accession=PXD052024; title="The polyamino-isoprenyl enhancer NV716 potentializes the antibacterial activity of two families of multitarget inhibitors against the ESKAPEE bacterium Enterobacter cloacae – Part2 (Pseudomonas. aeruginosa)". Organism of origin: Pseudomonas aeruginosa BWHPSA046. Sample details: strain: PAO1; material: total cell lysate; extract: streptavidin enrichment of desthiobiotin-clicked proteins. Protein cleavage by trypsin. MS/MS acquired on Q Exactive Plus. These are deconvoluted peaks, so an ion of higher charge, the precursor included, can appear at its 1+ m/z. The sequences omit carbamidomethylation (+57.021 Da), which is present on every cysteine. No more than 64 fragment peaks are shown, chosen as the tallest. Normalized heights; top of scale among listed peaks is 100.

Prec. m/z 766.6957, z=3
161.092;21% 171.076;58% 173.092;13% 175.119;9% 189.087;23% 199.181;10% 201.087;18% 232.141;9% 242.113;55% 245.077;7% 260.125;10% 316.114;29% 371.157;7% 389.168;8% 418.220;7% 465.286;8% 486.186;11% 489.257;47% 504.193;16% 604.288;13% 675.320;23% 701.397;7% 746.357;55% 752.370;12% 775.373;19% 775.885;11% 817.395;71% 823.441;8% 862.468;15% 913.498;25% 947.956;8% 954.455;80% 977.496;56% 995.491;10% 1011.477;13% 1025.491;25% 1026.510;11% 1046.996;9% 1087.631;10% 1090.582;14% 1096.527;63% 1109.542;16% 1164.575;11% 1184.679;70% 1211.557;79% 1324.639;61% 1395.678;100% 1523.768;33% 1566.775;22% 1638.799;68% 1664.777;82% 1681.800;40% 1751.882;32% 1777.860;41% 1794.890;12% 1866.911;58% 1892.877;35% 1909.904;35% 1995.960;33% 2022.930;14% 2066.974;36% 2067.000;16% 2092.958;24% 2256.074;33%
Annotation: {"175.119": "y1", "232.141": "y2", "418.220": "y3", "489.257": "y4", "604.288": "y5", "675.320": "y6", "746.357": "y7", "817.395": "y8", "954.455": "y9", "1025.491": "y10", "1096.527": "y11", "1211.557": "y12", "1324.639": "y13", "1395.678": "y14", "1566.775": "y15", "1681.800": "y16", "1794.890": "y17", "1909.904": "y18", "189.087": "b2", "260.125": "b3", "389.168": "b4", "504.193": "b5", "775.373": "y15-NH3²⁺", "1664.777": "y16-NH3", "1777.860": "y17-NH3", "1892.877": "y18-NH3", "1011.477": "y19-NH3²⁺", "2092.958": "y20-NH3", "1046.996": "y20-NH3²⁺", "171.076": "b2-H2O", "242.113": "b3-H2O", "371.157": "b4-H2O", "486.186": "b5-H2O", "161.092": "a2", "173.092": "int TA", "201.087": "int AE", "245.077": "int ED", "316.114": "int AED"}
Possible sequences:
* STAEDIDK(+43.01)ALDAAHAAADAWGR, probability 90%
Mass error: -0.9 ppm
Intensity explained: 67%
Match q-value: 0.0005
Order not shown by the fragments: S1-T2